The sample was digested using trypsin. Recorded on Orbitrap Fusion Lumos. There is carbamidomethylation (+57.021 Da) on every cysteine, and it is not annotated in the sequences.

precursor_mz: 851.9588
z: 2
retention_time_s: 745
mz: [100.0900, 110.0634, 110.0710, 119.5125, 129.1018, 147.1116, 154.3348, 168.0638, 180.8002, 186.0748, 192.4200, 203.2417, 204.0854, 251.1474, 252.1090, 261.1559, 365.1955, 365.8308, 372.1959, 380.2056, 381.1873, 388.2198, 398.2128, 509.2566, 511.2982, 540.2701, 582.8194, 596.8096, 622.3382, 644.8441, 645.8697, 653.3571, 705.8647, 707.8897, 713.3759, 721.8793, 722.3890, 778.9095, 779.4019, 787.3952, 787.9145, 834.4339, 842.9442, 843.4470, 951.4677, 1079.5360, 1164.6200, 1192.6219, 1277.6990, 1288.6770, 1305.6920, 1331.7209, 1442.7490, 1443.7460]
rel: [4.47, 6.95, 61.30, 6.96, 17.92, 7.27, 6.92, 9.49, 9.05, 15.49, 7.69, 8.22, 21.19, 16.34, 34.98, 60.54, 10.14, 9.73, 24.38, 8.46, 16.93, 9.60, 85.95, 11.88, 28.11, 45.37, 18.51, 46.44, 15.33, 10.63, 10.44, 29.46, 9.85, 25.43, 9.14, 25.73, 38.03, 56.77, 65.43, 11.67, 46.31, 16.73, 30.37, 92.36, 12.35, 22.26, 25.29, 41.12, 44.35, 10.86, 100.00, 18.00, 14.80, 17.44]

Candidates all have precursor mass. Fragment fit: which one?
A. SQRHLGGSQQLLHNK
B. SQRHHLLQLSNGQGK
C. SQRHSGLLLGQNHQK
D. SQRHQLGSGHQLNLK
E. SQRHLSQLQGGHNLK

SQRHLGGSQQLLHNK, listed as A. Matched b and y ions per candidate: 18 for A, 5 for B, 5 for C, 7 for D and 10 for E.

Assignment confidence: very high, 99%
Annotation: 110.0710 [immonium H], 129.1018 [y1-H2O], 147.1116 [y1], 251.1474 [internal HL], 252.1090 [internal HN], 261.1559 [y2], 372.1959 [b3], 380.2056 [y3-H2O], 381.1873 [y3-NH3], 398.2128 [y3], 509.2566 [b4], 511.2982 [y4], 540.2701 [b10 2+], 596.8096 [b11 2+], 622.3382 [b5], 644.8441 [b12-NH3 2+], 653.3571 [b12 2+], 713.3759 [b13-NH3 2+], 721.8793 [b13 2+], 778.9095 [b14 2+], 842.9442 [precursor-H2O 2+], 843.4470 [precursor-NH3 2+], 951.4677 [b9], 1079.5360 [b10], 1164.6200 [a11], 1192.6219 [b11], 1277.6990 [a12], 1288.6770 [b12-NH3], 1305.6920 [b12], 1331.7209 [y12], 1442.7490 [b13], 1443.7460 [b13 13C]